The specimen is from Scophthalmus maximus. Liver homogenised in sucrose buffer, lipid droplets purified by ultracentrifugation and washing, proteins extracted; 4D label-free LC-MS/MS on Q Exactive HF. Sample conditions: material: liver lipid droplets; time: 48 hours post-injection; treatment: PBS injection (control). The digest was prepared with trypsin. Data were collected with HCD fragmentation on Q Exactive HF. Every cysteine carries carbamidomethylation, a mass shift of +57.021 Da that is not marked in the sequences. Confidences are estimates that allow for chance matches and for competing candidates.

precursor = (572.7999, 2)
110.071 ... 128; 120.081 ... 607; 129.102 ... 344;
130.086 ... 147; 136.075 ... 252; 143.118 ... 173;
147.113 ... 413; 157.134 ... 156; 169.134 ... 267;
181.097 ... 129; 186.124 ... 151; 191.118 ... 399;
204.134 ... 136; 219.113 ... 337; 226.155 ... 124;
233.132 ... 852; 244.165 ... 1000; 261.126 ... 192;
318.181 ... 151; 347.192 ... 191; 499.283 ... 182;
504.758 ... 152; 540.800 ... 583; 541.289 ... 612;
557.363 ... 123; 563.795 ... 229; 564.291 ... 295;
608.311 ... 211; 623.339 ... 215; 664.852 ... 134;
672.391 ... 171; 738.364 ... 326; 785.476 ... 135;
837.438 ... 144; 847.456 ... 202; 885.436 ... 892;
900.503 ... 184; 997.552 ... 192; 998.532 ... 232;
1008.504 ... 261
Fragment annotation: 147.113 = y1 | 244.165 = y2 | 557.363 = y5 | 672.391 = y6 | 785.476 = y7 | 900.503 = y8 | 997.552 = y9 | 499.283 = y9^2 | 129.102 = y1-18 | 130.086 = y1-17 | 226.155 = y2-18 | 181.097 = b2-64 | 837.438 = b8-64 | 540.800 = precursor-64^2 | 563.795 = precursor-18^2 | 564.291 = precursor-17^2
ID: M[+15.9949]PDIDISLPK (confidence 0.40) or M[+15.9949]PDLDISLPK (confidence 0.40) or M[+15.9949]PDIDLSLPK (confidence 0.20)
Probable co-eluting peptide: M[+15.9949]LFDYLAEK (2+, m/z 573.28): 261.126 = b2 | 347.192 = y3 | 623.339 = y5 | 738.364 = y6 | 885.436 = y7